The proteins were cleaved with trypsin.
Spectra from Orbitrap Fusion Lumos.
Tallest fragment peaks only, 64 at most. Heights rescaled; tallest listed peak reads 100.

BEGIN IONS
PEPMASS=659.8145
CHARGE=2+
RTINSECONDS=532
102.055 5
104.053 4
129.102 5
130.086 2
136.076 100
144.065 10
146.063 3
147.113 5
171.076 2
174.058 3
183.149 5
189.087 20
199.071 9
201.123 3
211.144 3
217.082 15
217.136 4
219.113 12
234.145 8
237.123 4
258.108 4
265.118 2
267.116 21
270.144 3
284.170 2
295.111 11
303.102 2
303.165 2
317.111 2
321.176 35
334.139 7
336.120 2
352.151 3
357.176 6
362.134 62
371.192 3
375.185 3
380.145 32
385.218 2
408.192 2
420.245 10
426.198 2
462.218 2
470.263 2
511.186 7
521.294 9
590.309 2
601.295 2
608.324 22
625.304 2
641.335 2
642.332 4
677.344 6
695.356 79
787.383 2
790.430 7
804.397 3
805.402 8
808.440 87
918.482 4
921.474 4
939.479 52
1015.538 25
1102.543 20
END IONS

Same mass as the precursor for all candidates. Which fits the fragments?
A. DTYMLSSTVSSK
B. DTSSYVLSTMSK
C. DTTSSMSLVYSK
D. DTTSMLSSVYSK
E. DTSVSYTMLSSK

A, i.e. DTYMLSSTVSSK.

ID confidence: very strong
Peak annotations: 147.113: y1+; 234.145: y2+; 321.176: y3+; 420.245: y4+; 521.294: y5+; 608.324: y6+; 695.356: y7+; 808.440: y8+; 939.479: y9+; 1102.543: y10+; 217.082: b2+; 380.145: b3+; 511.186: b4+; 129.102: y1-H2O+; 130.086: y1-NH3+; 303.165: y3-H2O+; 590.309: y6-H2O+; 677.344: y7-H2O+; 790.430: y8-H2O+; 921.474: y9-H2O+; 199.071: b2-H2O+; 362.134: b3-H2O+; 189.087: a2+; 352.151: a3+; 201.123: int. LS; 237.123: int. TY-CO; 265.118: int. TY; 267.116: int. YM-CO; 295.111: int. YM; 375.185: int. SSTV; 408.192: int. YML; 104.053: imm(M); 136.076: imm(Y)